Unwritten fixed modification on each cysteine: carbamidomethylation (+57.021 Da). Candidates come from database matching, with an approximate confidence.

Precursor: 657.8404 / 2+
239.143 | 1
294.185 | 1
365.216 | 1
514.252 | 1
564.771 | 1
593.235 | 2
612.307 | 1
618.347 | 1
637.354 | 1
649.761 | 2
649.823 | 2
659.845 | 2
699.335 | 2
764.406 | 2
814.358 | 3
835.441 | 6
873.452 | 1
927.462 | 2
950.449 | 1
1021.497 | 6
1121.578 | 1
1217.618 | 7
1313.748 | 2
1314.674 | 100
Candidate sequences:
#1 PPVADAGAVQAYR (probable, 90%)
Formula: C58H91N17O18
Calculated mass: 1313.6728 Da
Precursor mass error: -5.0 ppm
Cleavages seen: 5 of 12
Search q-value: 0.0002
Source protein: Dihydroorotase (pyrC, B2UP66)
Position in protein: 43-55
Taxon: Akkermansia muciniphila
Peptide ends: one end was not made by the enzyme
Order not shown by the fragments: P2-V3, G7-R13
Marked peaks:
* 294.19 = b(3)
* 365.22 = b(4)
* 764.41 = y(7)
* 835.44 = y(8)
* 1021.50 = y(10)
* 1217.62 = y(12)
* 1314.67 = p

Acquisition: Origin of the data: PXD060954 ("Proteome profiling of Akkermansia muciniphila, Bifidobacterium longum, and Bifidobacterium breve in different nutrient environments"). The sample material stems from Akkermansia muciniphila ATCC BAA-835. Sample details: strain: ATCC BAA-835; treatment: monoculture; medium: BHI base medium; material: cell pellet; time: 24 h. The peptides come from proteins digested with trypsin. The mass spectrometer used for acquisition was timsTOF Pro.